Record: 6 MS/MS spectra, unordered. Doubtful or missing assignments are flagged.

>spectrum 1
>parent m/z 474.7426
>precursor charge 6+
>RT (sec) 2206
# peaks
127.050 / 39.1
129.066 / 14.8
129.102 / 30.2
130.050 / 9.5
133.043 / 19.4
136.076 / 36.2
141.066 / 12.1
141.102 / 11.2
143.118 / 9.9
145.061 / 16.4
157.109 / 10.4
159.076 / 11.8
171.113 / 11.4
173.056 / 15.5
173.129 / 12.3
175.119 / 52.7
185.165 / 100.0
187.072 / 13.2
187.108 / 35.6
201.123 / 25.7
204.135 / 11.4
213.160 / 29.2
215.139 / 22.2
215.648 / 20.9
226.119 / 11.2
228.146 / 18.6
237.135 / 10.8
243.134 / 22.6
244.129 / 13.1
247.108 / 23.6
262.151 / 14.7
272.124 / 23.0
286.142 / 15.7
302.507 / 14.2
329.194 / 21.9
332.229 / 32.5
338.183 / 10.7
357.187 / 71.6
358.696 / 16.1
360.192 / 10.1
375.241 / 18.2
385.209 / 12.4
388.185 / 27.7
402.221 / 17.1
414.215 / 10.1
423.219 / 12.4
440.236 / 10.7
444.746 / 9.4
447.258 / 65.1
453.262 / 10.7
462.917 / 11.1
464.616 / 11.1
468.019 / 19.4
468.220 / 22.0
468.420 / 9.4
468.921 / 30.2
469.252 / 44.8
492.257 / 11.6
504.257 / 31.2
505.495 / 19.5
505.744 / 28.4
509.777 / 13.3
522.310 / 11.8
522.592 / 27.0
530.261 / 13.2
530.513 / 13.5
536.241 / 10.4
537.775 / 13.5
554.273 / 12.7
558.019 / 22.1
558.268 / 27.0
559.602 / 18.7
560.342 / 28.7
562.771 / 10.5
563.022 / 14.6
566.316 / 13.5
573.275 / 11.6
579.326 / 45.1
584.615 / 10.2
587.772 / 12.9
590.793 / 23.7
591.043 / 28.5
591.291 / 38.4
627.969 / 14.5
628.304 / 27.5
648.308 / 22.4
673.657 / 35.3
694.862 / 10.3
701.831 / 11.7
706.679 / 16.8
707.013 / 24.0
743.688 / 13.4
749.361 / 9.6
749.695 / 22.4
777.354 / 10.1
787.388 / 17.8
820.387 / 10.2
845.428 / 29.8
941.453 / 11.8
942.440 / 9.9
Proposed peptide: VLGDVIEVHGK(+57.02)HEERQDEHGFISR [50%]; alternatively VLGDVIEVHGKH(+57.02)EERQDEHGFISR [5%]
The doubt is over which residue is modified.
Assigned peaks (top candidate): [(157.109, "y(1)-18"), (175.119, "y(1)"), (185.165, "a(2)"), (213.160, "b(2)"), (262.151, "y(2)"), (272.124, "int. GDV"), (286.142, "int. LGD"), (358.696, "y(6)^2"), (385.209, "b(4)"), (414.215, "y(7)-18^2"), (423.219, "y(7)^2"), (522.310, "y(4)"), (579.326, "y(5)"), (627.969, "y(15)^3"), (628.304, "y(15)^3 M+1"), (673.657, "y(16)^3"), (706.679, "y(17)^3"), (707.013, "y(17)^3 M+1"), (749.695, "y(18)^3"), (787.388, "y(19)^3"), (820.387, "y(13)^2"), (845.428, "y(7)"), (941.453, "y(15)^2"), (942.440, "y(8)-18")]

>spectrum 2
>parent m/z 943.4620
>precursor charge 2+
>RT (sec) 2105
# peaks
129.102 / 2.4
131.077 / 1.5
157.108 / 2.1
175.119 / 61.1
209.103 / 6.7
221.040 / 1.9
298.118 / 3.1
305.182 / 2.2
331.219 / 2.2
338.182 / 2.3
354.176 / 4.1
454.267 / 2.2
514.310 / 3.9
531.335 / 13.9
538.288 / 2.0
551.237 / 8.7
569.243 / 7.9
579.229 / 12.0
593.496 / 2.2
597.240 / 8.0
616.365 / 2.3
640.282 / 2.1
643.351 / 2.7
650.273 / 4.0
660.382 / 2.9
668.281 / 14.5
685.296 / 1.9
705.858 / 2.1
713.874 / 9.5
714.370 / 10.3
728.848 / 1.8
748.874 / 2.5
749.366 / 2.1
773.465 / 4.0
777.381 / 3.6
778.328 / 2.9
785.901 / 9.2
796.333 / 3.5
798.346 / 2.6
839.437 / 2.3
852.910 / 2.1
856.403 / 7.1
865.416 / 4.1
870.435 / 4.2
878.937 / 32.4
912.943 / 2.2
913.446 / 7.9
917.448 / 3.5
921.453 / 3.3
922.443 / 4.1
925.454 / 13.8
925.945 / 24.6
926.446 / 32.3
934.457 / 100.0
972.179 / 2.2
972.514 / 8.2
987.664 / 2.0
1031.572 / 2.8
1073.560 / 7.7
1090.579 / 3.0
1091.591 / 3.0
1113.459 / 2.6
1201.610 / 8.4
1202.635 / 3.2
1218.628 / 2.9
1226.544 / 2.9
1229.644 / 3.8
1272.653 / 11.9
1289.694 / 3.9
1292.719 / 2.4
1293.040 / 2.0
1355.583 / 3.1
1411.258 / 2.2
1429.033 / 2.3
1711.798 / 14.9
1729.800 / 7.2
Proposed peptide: EWGSHAQTSQ(+0.98)IQ(+0.98)SIRR [98%]
Assigned peaks: [(157.108, "y(1)-18"), (175.119, "y(1)"), (209.103, "int. HA"), (298.118, "b(2)-18"), (331.219, "y(2)"), (514.310, "y(4)-17"), (531.335, "y(4)"), (569.243, "a(5)"), (579.229, "b(5)-18"), (597.240, "b(5)"), (640.282, "a(6)"), (643.351, "y(5)-17"), (650.273, "b(6)-18"), (660.382, "y(5)"), (668.281, "b(6)"), (713.874, "y(12)^2"), (714.370, "y(12)^2 M+1"), (748.874, "y(13)-17^2"), (773.465, "y(6)"), (777.381, "y(14)-17^2"), (778.328, "b(7)-18"), (785.901, "y(14)^2"), (796.333, "b(7)"), (856.403, "b(15)^2"), (870.435, "y(15)-17^2"), (878.937, "y(15)^2"), (934.457, "parent-18^2"), (972.514, "y(8)-17"), (1073.560, "y(9)-17"), (1090.579, "y(9)"), (1091.591, "y(9) M+1"), (1113.459, "b(10)"), (1201.610, "y(10)-17"), (1218.628, "y(10)"), (1226.544, "b(11)"), (1272.653, "y(11)-17"), (1289.694, "y(11)"), (1355.583, "b(12)"), (1711.798, "b(15)")]

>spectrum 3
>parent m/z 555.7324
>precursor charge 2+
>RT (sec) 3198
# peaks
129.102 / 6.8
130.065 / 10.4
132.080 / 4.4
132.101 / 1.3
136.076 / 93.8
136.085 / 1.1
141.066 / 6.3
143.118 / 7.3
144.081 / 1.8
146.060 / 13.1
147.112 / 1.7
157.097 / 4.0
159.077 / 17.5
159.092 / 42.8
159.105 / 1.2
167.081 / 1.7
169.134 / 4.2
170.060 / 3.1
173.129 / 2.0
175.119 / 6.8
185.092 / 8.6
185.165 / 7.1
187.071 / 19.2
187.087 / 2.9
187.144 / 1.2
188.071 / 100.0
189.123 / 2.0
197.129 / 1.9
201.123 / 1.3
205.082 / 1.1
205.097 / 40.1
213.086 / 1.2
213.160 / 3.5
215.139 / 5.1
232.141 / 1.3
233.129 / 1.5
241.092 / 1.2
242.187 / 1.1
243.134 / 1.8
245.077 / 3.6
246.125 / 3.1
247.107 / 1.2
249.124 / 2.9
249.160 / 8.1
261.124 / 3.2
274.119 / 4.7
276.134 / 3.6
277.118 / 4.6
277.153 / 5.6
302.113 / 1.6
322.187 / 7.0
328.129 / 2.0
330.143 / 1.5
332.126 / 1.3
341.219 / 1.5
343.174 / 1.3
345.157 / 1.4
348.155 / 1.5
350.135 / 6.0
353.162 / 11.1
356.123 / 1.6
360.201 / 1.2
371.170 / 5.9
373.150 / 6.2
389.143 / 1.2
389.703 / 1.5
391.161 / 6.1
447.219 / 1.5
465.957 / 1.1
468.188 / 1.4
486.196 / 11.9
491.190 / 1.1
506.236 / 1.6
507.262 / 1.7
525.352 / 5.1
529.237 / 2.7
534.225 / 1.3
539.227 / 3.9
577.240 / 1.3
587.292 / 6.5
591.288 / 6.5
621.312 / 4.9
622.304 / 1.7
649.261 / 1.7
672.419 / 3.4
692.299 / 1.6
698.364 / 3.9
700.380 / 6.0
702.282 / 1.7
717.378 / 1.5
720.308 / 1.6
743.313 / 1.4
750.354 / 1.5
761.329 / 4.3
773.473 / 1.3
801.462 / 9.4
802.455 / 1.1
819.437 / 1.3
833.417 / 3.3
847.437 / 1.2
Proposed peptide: GEYPSWDAW [99%]
Assigned peaks: [(136.076, "immonium Y"), (159.077, "a(2)"), (159.092, "immonium W"), (187.071, "b(2)"), (187.087, "y(1)-18"), (205.097, "y(1)"), (276.134, "y(2)"), (330.143, "int. YPS-18"), (332.126, "b(3)-18"), (348.155, "int. YPS"), (350.135, "b(3)"), (353.162, "int. PSW-18"), (371.170, "int. PSW"), (373.150, "y(3)-18"), (389.143, "int. SWD"), (391.161, "y(3)"), (486.196, "int. PSWD"), (534.225, "b(5)"), (577.240, "y(4)"), (702.282, "b(6)-18"), (743.313, "y(6)-18"), (761.329, "y(6)")]

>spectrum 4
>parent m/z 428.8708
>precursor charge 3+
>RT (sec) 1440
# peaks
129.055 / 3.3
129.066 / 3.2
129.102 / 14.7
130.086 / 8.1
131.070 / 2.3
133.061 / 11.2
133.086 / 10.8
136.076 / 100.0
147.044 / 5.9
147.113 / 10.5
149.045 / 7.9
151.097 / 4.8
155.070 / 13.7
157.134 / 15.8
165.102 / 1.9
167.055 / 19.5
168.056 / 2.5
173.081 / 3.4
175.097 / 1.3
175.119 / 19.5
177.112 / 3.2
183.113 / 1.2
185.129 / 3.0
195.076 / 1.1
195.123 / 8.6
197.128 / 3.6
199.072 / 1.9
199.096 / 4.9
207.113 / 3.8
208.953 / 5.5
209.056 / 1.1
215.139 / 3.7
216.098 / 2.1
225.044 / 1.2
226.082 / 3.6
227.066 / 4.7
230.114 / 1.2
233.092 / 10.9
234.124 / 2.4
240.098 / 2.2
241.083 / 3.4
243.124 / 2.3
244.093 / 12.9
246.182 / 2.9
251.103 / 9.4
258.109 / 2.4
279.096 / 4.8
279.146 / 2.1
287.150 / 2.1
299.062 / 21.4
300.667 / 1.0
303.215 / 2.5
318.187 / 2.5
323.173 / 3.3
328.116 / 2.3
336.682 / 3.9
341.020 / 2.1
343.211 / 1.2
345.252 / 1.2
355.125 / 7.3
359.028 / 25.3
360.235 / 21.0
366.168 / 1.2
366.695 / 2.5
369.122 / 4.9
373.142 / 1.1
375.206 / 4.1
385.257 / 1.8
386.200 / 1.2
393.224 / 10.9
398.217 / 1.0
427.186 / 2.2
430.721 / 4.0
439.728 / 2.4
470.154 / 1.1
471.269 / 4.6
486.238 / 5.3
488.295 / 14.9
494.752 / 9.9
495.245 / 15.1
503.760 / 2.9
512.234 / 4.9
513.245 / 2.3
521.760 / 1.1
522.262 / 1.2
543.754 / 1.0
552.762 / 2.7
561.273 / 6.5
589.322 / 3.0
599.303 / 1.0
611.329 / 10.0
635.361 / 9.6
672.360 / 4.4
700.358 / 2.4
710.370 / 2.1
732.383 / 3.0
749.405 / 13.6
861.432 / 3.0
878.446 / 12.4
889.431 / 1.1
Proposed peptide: YDQENFQGKR [99%]
Assigned peaks: [(136.076, "immonium Y"), (175.119, "y(1)"), (216.098, "int. DQ-28"), (230.114, "int. QE-28"), (240.098, "int. QE-18"), (244.093, "int. DQ"), (251.103, "a(2)"), (258.109, "int. QE"), (279.096, "b(2)"), (303.215, "y(2)"), (318.187, "y(5)^2"), (343.211, "y(3)-17"), (360.235, "y(3)"), (366.695, "y(6)-17^2"), (375.206, "y(6)^2"), (430.721, "y(7)-18^2"), (439.728, "y(7)^2"), (471.269, "y(4)-17"), (488.295, "y(4)"), (494.752, "y(8)-18^2"), (495.245, "y(8)-17^2"), (503.760, "y(8)^2"), (552.762, "y(9)-17^2"), (561.273, "y(9)^2"), (635.361, "y(5)"), (732.383, "y(6)-17"), (749.405, "y(6)"), (861.432, "y(7)-17"), (878.446, "y(7)")]

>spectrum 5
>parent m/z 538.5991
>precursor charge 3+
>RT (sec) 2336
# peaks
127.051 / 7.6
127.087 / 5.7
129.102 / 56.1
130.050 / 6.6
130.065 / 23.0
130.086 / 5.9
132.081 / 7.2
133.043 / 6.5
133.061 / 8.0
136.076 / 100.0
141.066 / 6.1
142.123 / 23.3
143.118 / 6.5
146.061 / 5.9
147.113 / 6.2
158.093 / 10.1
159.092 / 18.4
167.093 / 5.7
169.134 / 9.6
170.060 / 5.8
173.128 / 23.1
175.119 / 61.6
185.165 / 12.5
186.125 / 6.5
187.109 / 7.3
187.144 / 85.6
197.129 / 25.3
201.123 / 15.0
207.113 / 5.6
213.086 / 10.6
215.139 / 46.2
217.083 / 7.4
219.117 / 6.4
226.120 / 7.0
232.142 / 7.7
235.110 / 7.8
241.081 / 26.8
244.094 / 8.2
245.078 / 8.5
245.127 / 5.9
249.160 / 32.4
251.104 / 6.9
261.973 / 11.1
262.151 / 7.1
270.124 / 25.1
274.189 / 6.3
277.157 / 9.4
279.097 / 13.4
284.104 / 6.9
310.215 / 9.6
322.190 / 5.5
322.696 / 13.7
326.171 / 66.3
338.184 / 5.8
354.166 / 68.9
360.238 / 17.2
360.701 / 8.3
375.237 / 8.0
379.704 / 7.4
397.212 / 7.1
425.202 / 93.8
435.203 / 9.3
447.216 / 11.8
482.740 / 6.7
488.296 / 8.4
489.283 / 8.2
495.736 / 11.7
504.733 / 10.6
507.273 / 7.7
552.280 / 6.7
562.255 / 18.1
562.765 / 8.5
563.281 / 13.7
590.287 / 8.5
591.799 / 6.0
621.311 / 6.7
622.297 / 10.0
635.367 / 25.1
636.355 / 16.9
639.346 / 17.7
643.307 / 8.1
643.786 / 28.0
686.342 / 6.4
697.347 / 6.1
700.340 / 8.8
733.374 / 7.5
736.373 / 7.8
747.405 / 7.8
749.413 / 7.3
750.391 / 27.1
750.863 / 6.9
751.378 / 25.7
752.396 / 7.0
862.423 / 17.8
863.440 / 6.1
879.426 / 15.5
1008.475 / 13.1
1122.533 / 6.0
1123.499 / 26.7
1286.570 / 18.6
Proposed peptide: ITIYDQ(+0.98)EN(+0.98)FQGKR [70%]; alternatively ITIYDQ(+0.98)ENFQ(+0.98)GKR [30%]
The doubt is over which residue is modified.
Assigned peaks (top candidate): [(136.076, "immonium Y"), (158.093, "y(1)-17"), (175.119, "y(1)"), (187.144, "a(2)"), (197.129, "b(2)-18"), (215.139, "b(2)"), (310.215, "b(3)-18"), (360.238, "y(3)"), (488.296, "y(4)"), (495.736, "y(8)-18^2"), (504.733, "y(8)^2"), (562.255, "y(9)^2"), (635.367, "y(5)"), (643.786, "y(10)^2"), (700.340, "y(11)^2"), (733.374, "y(6)-17"), (750.391, "y(6)"), (750.863, "y(12)^2"), (879.426, "y(7)"), (1008.475, "y(8)"), (1123.499, "y(9)"), (1286.570, "y(10)")]

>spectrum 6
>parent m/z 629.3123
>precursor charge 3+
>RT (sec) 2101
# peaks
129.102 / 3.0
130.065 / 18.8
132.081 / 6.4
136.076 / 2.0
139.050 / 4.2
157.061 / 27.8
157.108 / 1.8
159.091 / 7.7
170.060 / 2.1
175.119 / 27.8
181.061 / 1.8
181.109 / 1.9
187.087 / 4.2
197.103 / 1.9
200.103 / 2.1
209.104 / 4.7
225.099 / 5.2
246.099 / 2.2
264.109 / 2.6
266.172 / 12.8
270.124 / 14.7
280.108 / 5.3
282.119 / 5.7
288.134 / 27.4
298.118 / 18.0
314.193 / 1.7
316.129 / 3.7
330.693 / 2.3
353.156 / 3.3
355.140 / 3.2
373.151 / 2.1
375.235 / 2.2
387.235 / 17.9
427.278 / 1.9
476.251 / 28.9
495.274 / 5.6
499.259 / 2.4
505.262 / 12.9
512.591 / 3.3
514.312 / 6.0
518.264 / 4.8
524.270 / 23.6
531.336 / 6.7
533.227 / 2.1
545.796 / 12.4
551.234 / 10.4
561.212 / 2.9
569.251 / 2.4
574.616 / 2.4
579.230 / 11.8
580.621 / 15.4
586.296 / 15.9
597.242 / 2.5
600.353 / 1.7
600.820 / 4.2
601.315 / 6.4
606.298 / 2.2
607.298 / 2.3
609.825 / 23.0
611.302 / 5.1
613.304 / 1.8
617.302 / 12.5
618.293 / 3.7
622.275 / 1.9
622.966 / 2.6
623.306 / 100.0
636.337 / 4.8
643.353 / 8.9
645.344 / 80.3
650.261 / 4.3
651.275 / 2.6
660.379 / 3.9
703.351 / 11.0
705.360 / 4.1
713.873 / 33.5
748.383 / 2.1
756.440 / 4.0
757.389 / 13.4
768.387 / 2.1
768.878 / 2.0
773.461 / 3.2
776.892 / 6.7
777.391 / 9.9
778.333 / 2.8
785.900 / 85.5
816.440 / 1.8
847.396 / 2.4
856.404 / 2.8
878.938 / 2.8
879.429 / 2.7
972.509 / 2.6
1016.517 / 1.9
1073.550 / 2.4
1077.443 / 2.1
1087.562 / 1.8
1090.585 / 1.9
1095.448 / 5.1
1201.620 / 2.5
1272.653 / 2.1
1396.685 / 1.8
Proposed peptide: EWGSHAQTSQ(+0.98)IQ(+0.98)SIRR [98%]
Assigned peaks: [(157.108, "y(1)-18"), (159.091, "immonium W"), (175.119, "y(1)"), (181.109, "int. HA-28"), (197.103, "int. SH-28"), (200.103, "int. AQ"), (209.104, "int. HA"), (225.099, "int. SH"), (264.109, "int. GSH-18"), (266.172, "y(4)^2"), (282.119, "int. GSH"), (288.134, "a(2)"), (298.118, "b(2)-18"), (314.193, "y(2)-17"), (316.129, "b(2)"), (330.693, "y(5)^2"), (353.156, "int. GSHA"), (355.140, "b(3)-18"), (373.151, "b(3)"), (387.235, "y(6)^2"), (427.278, "y(3)-17"), (495.274, "y(8)^2"), (505.262, "y(13)^3"), (514.312, "y(4)-17"), (524.270, "y(14)^3"), (531.336, "y(4)"), (545.796, "y(9)^2"), (569.251, "a(5)"), (579.230, "b(5)-18"), (586.296, "y(15)^3"), (597.242, "b(5)"), (600.820, "y(10)-18^2"), (601.315, "y(10)-17^2"), (609.825, "y(10)^2"), (623.306, "parent-18^3"), (636.337, "y(11)-18^2"), (643.353, "y(5)-17"), (645.344, "y(11)^2"), (650.261, "b(6)-18"), (660.379, "y(5)"), (705.360, "y(12)-17^2"), (713.873, "y(12)^2"), (748.383, "y(13)-18^2"), (756.440, "y(6)-17"), (757.389, "y(13)^2"), (773.461, "y(6)"), (776.892, "y(14)-18^2"), (777.391, "y(14)-17^2"), (778.333, "b(7)-18"), (785.900, "y(14)^2"), (847.396, "b(15)-18^2"), (856.404, "b(15)^2"), (878.938, "y(15)^2"), (972.509, "y(8)-17"), (1073.550, "y(9)-17"), (1090.585, "y(9)"), (1095.448, "b(10)-18"), (1201.620, "y(10)-17"), (1272.653, "y(11)-17")]

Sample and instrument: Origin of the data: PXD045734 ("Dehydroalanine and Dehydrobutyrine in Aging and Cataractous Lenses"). Source organism: Homo sapiens. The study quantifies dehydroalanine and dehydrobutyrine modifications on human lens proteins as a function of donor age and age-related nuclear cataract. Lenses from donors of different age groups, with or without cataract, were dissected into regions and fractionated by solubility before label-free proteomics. Lens regions homogenized and split into water-soluble, urea-soluble and urea-insoluble fractions; reduced, alkylated, trypsin-digested, STAGE-tip cleaned; nanoLC C18 90-min gradient, Q Exactive Plus, data-dependent HCD MS/MS. The digesting enzyme was trypsin. Precursor fragmentation: HCD.